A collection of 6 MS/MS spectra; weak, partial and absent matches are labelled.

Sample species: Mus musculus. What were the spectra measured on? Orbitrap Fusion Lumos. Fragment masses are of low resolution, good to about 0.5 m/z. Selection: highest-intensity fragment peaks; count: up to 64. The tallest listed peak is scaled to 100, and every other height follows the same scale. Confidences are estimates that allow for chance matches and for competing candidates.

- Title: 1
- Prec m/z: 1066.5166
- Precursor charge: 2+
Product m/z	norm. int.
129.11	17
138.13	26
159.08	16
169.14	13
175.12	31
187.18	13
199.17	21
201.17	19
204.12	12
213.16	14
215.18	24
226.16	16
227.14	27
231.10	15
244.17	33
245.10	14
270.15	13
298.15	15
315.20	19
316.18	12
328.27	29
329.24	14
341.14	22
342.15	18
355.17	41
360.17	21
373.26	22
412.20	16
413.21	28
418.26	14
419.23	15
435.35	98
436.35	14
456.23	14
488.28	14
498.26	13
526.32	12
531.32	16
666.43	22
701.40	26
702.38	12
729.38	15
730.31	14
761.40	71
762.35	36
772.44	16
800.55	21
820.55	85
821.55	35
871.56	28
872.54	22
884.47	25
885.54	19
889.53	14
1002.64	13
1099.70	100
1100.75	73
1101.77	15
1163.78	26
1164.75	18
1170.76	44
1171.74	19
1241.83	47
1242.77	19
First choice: KDEWGLAAPIS(+79.97)PGPLTPM(+15.99)R
Chance of being right: 0.95
Precursor error: +0.6 ppm
Matched intensity: 23%
Interpreted peaks: 159.08 is W immonium; 175.12 is y1; 226.16 is b2-H2O; 227.14 is b2-NH3; 244.17 is b2; 355.17 is b3-H2O; 373.26 is b3; 419.23 is y3; 526.32 is y9^2; 531.32 is a4; 701.40 is a6 or b14-H3PO4^2; 729.38 is b6; 772.44 is a7; 800.55 is b7; 871.56 is b8; 884.47 is y8; 1002.64 is y18^2

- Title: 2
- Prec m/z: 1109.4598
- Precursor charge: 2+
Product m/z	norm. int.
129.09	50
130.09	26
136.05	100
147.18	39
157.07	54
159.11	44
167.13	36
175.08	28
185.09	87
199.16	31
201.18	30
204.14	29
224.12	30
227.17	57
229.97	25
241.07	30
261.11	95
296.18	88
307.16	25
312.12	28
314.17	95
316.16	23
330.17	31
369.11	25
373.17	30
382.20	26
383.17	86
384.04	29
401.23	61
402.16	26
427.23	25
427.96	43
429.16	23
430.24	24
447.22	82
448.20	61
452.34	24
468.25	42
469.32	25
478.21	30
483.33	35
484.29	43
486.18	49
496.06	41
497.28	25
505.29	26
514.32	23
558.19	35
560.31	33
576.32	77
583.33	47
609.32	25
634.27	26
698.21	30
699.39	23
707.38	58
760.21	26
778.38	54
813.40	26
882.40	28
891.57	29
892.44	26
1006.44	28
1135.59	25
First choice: SPESLSS(+79.97)PAM(+15.99)EDLAMEWGGK
Chance of being right: 0.85
Could also be: SPESLS(+79.97)SPAM(+15.99)EDLAMEWGGK (confidence 0.10)
Precursor error: +2.0 ppm
Matched intensity: 49%
Interpreted peaks, assuming the first: 129.09 is y1-H2O; 147.18 is y1; 157.07 is a2; 159.11 is W immonium; 167.13 is b2-H2O; 185.09 is b2; 204.14 is y2; 261.11 is y3; 296.18 is b3-H2O; 314.17 is b3; 373.17 is a4; 383.17 is b4-H2O; 384.04 is b4-H2O+i; 401.23 is b4; 430.24 is y4-NH3; 447.22 is y4; 514.32 is b5; 576.32 is y5; 583.33 is b6-H2O; 707.38 is y6; 778.38 is y7; 891.57 is y8; 1006.44 is y9; 1135.59 is y10

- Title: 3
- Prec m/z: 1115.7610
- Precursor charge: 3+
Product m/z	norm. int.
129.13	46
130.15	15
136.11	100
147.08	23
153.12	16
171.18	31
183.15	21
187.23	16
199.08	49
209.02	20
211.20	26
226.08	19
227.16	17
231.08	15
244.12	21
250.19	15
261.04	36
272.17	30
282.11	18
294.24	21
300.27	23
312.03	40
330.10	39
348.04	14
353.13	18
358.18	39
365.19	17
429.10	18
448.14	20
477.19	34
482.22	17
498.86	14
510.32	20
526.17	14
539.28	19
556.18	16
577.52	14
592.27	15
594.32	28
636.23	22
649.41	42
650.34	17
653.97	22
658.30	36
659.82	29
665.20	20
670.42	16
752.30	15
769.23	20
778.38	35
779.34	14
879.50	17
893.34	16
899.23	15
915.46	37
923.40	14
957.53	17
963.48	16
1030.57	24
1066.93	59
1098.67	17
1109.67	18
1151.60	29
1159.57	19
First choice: unassigned

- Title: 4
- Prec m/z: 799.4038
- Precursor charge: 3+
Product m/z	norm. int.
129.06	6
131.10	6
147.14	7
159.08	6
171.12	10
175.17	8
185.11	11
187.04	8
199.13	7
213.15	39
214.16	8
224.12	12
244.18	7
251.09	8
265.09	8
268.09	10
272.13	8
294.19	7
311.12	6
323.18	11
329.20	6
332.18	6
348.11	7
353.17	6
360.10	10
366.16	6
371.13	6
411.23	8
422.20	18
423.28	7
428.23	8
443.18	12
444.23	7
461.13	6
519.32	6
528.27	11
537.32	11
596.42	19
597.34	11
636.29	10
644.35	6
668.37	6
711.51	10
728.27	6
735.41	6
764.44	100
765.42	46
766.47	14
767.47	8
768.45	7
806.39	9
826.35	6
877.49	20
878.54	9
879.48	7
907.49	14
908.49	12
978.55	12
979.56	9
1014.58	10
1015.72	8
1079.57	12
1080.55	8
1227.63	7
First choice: (+42.01)-SGNAQIGKSAPDFTATAVVDGAFK picked at isotope +2
Chance of being right: 0.75
Could also be: SGNAQIGK(+42.01)SAPDFTATAVVDGAFK picked at isotope +2 (confidence 0.20)
Interpreted peaks, assuming the first: 129.06 is y1-H2O; 147.14 is y1; 159.08 is a2; 187.04 is b2; 294.19 is y2; 348.11 is y3-NH3; 422.20 is y4; 423.28 is y4+i; 443.18 is b9^2; 519.32 is y5-H2O; 537.32 is y5; 636.29 is y6; 735.41 is y7; 806.39 is y8; 907.49 is y9; 978.55 is y10; 979.56 is y10+i; 1079.57 is y11; 1080.55 is y11+i

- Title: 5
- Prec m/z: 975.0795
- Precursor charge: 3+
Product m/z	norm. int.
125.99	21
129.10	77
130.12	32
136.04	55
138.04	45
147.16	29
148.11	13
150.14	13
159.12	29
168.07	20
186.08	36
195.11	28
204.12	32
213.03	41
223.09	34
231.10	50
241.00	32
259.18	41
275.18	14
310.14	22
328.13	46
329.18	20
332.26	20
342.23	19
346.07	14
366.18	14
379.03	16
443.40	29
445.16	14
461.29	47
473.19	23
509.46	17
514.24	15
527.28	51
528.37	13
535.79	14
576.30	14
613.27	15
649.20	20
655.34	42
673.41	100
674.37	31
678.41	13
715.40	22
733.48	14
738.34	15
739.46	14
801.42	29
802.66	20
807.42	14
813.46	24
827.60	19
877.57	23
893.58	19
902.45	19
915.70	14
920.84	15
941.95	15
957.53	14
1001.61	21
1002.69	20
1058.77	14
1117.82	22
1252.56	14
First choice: none found

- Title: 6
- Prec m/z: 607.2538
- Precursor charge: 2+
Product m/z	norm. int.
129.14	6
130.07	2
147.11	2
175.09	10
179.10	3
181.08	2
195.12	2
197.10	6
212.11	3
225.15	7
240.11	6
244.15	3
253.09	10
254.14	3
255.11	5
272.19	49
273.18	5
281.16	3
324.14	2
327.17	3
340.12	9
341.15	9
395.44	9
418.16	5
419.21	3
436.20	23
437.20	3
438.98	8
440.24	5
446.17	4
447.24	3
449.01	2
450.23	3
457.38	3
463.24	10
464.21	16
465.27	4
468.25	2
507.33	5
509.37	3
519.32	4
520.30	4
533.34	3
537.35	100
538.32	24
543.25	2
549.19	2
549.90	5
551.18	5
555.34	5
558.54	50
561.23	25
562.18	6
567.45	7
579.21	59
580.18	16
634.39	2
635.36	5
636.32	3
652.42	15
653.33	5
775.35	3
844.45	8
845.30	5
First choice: (-17.03)-QQSHDPVS(+79.97)PR
Chance of being right: 0.99
Precursor error: +0.5 ppm
Matched intensity: 71%
Interpreted peaks: 175.09 is y1; 212.11 is a2; 240.11 is b2; 255.11 is y2-NH3; 272.19 is y2; 327.17 is b3; 395.44 is y7-H3PO4^2; 436.20 is a4; 438.98 is y8-H3PO4^2 or y3; 440.24 is y4-H3PO4; 446.17 is b4-H2O; 464.21 is b4; 465.27 is b4+i; 537.35 is y5-H3PO4; 551.18 is a5; 558.54 is p-H3PO4^2; 561.23 is b5-H2O; 579.21 is b5; 580.18 is b5+i; 635.36 is y5; 636.32 is y5+i; 652.42 is y6-H3PO4; 653.33 is y6-H3PO4+i; 775.35 is b7; 844.45 is b8-H3PO4; 845.30 is b8-H3PO4+i